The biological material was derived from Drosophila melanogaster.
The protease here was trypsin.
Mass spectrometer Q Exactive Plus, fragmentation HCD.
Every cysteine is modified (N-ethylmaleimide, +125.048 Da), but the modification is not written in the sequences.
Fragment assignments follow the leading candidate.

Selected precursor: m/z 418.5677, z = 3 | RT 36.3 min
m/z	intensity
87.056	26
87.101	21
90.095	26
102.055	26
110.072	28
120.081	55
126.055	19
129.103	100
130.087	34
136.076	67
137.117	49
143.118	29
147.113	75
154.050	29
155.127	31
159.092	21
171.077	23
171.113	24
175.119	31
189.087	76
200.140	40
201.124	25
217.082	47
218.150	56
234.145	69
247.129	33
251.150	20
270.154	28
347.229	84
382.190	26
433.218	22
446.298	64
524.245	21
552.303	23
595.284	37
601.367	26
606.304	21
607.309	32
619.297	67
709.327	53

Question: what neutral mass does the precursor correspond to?
1252.681 Da, the result of (m/z minus 1.00728) times 3.

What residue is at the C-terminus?
That is lysine (K).

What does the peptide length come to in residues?
12 amino acid residues.

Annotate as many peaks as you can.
{"y1": 147.113, "y2": 234.145, "y3": 347.229, "y4": 446.298, "b2": 251.150, "b5": 524.245, "b6": 595.284, "b7": 709.327, "y1-18": 129.103, "y1-17": 130.087, "Imm-N": 87.056, "Imm-E": 102.055, "Imm-H": 110.072}

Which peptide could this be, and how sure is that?
IHESGANVVLSK, confident, 99%

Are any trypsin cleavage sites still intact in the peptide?
Missed cleavages: none.